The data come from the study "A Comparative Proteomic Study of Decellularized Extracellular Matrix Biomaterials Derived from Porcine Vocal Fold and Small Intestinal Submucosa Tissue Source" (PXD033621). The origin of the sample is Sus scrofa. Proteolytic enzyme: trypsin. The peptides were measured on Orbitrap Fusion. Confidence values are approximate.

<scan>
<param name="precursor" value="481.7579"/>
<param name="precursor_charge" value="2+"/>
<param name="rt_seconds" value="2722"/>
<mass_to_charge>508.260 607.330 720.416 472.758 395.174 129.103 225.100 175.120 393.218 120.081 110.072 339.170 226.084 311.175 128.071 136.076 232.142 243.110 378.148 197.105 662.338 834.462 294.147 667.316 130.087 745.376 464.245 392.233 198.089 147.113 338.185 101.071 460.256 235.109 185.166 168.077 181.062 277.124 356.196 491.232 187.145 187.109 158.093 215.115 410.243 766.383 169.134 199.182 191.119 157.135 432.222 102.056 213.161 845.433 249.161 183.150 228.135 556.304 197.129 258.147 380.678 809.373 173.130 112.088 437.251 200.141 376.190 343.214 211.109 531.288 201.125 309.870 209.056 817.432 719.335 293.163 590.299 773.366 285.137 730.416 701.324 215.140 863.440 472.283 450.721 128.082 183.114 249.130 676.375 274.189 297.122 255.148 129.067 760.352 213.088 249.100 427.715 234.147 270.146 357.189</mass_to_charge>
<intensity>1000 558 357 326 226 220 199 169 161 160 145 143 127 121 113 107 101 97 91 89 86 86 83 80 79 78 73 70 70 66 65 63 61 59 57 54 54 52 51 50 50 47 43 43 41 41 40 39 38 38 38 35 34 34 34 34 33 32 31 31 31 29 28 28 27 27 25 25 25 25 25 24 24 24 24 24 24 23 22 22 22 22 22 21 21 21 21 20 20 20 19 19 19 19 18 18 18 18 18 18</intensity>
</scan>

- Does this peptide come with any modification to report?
  Yes, the peptide carries dioxidation on M6.

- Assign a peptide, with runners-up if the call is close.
  QNLVIM[+31.9898]GR
Probability: 0.90

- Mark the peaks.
  y1 at 175.120, y2 at 232.142, y3 at 395.174, y4 at 508.260, y5 at 607.330, y6 at 720.416, y7 at 834.462, b2 at 243.110, b3 at 356.196, y1-NH3 at 158.093, y3-NH3 at 378.148, y4-NH3 at 491.232, y5-NH3 at 590.299, y7-NH3 at 817.432, b2-H2O at 225.100, b2-NH3 at 226.084, b3-H2O at 338.185, b3-NH3 at 339.170, b4-H2O at 437.251, a1 at 101.071, a2 at 215.115, parent-H2O²⁺ at 472.758, internal LV-CO at 185.166, internal NL-CO at 200.141, internal LV at 213.161, internal NL at 228.135, internal IM[+31.9898]-CO at 249.130, internal IM[+31.9898] at 277.124, immonium R-NH3 at 112.088

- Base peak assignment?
  The peak at m/z 508.260 comes from y4, that is, the last 4 residues (IMGR), charge 1+.